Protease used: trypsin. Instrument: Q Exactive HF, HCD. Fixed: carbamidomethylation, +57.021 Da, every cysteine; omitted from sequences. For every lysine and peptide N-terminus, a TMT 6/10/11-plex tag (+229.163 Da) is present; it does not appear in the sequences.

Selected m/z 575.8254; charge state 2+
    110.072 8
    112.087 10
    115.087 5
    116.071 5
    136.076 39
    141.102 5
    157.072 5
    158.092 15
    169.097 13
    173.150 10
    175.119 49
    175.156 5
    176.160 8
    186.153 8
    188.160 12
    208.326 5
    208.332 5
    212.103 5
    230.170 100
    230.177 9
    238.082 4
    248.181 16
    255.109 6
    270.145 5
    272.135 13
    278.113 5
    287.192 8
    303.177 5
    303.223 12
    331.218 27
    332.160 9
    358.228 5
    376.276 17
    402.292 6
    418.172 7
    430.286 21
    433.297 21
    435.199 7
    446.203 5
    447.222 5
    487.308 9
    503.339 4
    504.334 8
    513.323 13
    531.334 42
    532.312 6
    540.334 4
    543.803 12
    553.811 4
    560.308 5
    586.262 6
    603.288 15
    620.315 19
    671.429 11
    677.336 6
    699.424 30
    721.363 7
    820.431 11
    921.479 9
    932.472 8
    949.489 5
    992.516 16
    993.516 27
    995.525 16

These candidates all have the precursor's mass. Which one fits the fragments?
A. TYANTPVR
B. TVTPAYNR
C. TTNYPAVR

(B)
Matching the b and y ions to the spectrum gives 3 for A, 8 for B and 4 for C.

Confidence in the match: firm
Identified fragments:
mz,ion
175.119,y1+ +R
620.315,y5+
721.363,y6+ +T
820.431,y7+ +V
331.218,b1+ +T
430.286,b2+ +V
531.334,b3+ +T
699.424,b5+ +PA
158.092,y1-NH3+
272.135,y2-NH3+
435.199,y3-NH3+
603.288,y5-NH3+
513.323,b3-H2O+
303.223,a1+
402.292,a2+
503.339,a3+
671.429,a5+
141.102,int PA-CO
169.097,int PA
270.145,int TPA
278.113,int YN
332.160,int PAY
446.203,int PAYN
112.087,immonium R-NH3
136.076,immonium Y
230.170,tag ion